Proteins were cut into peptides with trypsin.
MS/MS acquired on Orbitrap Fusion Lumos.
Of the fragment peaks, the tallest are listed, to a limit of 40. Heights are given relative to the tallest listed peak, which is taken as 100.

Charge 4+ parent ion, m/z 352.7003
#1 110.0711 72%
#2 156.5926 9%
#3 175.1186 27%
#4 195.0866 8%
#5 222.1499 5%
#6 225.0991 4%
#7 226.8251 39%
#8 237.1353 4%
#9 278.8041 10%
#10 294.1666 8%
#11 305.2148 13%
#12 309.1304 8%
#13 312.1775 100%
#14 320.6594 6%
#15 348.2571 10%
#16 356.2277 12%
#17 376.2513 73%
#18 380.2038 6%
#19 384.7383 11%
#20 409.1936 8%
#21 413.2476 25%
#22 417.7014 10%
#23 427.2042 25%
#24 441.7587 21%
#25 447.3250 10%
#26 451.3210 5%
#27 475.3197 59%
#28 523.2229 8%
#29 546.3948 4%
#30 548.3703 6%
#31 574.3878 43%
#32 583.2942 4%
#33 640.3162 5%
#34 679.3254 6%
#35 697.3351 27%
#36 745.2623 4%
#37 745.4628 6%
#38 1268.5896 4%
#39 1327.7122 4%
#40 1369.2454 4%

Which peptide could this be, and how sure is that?
(+304.21)-AVVHGGGVN(+0.98)HR
Match probability: 0.99

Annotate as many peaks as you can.
H immonium 110.0711, y2 2+ 156.5926, y1 175.1186, int HG 195.0866, int VH 237.1353, y8 3+ 278.8041, y2-H2O 294.1666, cleaved tag 305.2148, int HGGG 309.1304, y2 312.1775, y6 2+ 320.6594, a1 348.2571, b4 2+ 356.2277, b1 376.2513, b5 2+ 384.7383, y3-H2O 409.1936, b6 2+ 413.2476, y8 2+ 417.7014, y3 427.2042, b7 2+ 441.7587, a2 447.3250, b2 475.3197, a3 546.3948, b3 574.3878, y5 583.2942, y6 640.3162, y7 697.3351

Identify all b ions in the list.
b1, b2, b3, b4, b5, b6 and b7.

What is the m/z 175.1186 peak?
m/z: 175.1186 | Ion: y1 | Description: the last residue (R), charge 1+